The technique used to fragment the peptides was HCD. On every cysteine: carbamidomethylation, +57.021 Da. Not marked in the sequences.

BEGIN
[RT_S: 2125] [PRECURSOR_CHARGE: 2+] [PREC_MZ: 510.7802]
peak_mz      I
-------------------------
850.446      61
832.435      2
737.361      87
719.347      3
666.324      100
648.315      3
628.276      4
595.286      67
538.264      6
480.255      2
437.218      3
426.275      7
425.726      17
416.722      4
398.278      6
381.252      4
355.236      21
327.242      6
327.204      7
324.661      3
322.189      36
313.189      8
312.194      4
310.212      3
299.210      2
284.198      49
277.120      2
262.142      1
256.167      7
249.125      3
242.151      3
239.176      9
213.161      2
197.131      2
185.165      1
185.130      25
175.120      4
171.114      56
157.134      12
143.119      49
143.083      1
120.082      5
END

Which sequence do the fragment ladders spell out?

Neutral mass 1019.546 Da (precursor m/z 510.7802, 2+).

y-ion ladder, read starting at the C-terminus, from H2O plus a proton (19.018):
y1 175.120: +156.102 = R
y2 322.189: +147.069 = F
y3 437.218: +115.029 = D
y4 538.264: +101.046 = T
y5 595.286: +57.022 = G
y6 666.324: +71.038 = A
y7 737.361: +71.037 = A
y8 850.446: +113.085 = L/I
The whole peptide (MH+) lies 170.11 above the last y ion, matching possibly A + V, or G + L/I

The b ladder begins at 1.007 (a proton) and is read from the N-terminus:
b2 171.114: +170.107 = possibly A + V, or G + L/I
b3 284.198: +113.084 = L/I
b4 355.236: +71.038 = A
b5 426.275: +71.039 = A

From these steps alone: [170.107]LAAGTDFR. I and L are not distinguished.

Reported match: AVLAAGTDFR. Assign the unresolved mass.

170.107 Da is AV, whose residues add up to 170.106.
Peptide mass: 1019.540 Da (calculated).

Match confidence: 99%
Identified fragments: 175.120 (y1+), 322.189 (y2+), 437.218 (y3+), 538.264 (y4+), 595.286 (y5+), 666.324 (y6+), 737.361 (y7+), 850.446 (y8+), 425.726 (y8++), 171.114 (b2+), 284.198 (b3+), 355.236 (b4+), 426.275 (b5+), 648.315 (y6-H2O+), 324.661 (y6-H2O++), 719.347 (y7-H2O+), 832.435 (y8-H2O+), 416.722 (y8-H2O++), 143.119 (a2+), 327.242 (a4+), 398.278 (a5+), 143.083 (int(AA)), 157.134 (int(LA-CO)), 185.130 (int(LA)), 185.165 (int(VL-CO)), 213.161 (int(VL)), 256.167 (int(LAA)), 313.189 (int(LAAG)), 120.082 (Imm-F)